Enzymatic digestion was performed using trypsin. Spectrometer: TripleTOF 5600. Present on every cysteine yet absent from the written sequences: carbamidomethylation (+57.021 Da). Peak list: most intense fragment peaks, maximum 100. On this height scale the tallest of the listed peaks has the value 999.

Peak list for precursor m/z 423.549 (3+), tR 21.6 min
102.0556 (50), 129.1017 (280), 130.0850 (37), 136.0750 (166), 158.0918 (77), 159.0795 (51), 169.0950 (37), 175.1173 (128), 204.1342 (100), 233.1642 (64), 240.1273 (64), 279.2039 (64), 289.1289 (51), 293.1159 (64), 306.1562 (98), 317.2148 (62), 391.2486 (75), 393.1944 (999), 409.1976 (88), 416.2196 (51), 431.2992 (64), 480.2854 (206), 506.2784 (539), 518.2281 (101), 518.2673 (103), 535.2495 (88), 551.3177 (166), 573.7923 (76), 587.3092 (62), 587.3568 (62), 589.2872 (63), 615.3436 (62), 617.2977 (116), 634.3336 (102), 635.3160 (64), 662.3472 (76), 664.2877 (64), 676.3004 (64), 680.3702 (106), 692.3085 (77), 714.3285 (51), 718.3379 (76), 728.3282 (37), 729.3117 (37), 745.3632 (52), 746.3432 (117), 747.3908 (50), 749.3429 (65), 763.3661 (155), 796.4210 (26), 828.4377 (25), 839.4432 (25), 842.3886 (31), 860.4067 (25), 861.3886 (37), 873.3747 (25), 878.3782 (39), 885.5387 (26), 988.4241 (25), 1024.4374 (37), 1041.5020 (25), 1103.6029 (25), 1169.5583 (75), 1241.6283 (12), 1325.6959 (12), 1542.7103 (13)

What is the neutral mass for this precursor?
Neutral mass = 3 × (m/z − 1.00728) = 1267.625 Da.

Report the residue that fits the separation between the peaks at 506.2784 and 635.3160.
It works out to 129.0376, which fits glutamate (E) (residue mass 129.0426).

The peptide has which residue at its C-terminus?
It is arginine (R).

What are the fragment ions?
mz,ion
175.1173,y_1 +R
306.1562,y_2 +M
393.1944,y_3 +S
506.2784,y_4 +L
635.3160,y_5 +E
1169.5583,y_9
763.3661,b_6
158.0918,y_1-17
289.1289,y_2-17
860.4067,y_7-18
861.3886,y_7-17
1024.4374,y_8-17
617.2977,b_5-17
745.3632,b_6-18
746.3432,b_6-17
535.2495,internal KYEN
102.0556,immonium E
136.0750,immonium Y

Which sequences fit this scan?
VKYENELSMR, high